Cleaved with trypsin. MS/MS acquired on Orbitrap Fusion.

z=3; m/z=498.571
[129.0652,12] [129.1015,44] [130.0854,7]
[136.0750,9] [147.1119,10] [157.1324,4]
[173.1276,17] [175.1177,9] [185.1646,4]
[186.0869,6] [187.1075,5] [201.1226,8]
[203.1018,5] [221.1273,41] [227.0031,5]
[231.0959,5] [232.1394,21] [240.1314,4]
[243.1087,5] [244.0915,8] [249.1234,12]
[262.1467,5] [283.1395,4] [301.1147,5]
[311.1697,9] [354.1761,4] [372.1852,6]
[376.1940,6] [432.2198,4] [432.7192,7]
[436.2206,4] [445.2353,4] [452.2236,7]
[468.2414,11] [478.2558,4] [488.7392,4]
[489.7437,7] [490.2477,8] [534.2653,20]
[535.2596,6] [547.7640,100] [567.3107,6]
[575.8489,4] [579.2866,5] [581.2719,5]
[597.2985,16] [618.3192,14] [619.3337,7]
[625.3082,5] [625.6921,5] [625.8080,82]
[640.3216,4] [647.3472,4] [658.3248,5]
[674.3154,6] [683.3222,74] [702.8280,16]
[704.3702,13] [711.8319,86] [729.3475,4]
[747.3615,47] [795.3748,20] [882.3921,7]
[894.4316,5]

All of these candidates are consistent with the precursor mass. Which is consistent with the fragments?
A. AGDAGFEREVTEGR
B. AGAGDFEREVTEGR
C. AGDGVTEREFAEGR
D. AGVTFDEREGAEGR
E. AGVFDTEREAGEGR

C.

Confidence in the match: almost certain
Fragment ions: 547.76: y9++; 711.83: y13++; 625.81: y11++; 683.32: y12++; 232.14: y2; 173.13: int VT-CO; 597.30: y10++; 702.83: y13-H2O++; 129.07: b2; 175.12: y1; 244.09: b3; 201.12: int VT; 432.72: y7++; 674.32: y12-H2O++; 203.10: int TE-CO; 579.29: y5; 301.11: b4; 231.10: int TE; 432.22: y4